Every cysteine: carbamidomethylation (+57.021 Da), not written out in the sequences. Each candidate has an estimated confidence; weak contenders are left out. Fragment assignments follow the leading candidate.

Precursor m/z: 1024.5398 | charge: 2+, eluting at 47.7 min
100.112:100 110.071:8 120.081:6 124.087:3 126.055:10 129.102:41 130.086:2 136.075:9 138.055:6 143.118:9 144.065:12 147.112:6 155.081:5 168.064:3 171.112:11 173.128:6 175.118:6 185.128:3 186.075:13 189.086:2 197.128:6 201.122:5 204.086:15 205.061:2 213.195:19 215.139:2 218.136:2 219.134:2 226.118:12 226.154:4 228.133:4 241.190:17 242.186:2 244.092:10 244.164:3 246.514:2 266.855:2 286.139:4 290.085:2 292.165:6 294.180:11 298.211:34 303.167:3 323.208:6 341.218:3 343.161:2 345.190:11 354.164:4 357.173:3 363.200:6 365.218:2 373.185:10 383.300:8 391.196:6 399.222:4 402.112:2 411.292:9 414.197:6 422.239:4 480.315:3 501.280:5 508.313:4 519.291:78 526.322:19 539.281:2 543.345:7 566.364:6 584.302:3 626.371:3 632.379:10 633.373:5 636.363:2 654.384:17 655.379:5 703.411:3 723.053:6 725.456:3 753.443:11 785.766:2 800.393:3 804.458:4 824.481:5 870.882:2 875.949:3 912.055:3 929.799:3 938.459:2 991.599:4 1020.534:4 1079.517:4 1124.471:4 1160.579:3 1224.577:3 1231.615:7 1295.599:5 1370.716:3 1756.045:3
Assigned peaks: nothing assigned
Proposed peptides: no peptide assigned
Observed mass: 2047.065 Da

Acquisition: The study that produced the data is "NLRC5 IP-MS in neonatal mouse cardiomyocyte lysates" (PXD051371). Sample origin: Mus musculus. The proteins underwent trypsin digestion. These are HCD spectra acquired on Q Exactive HF.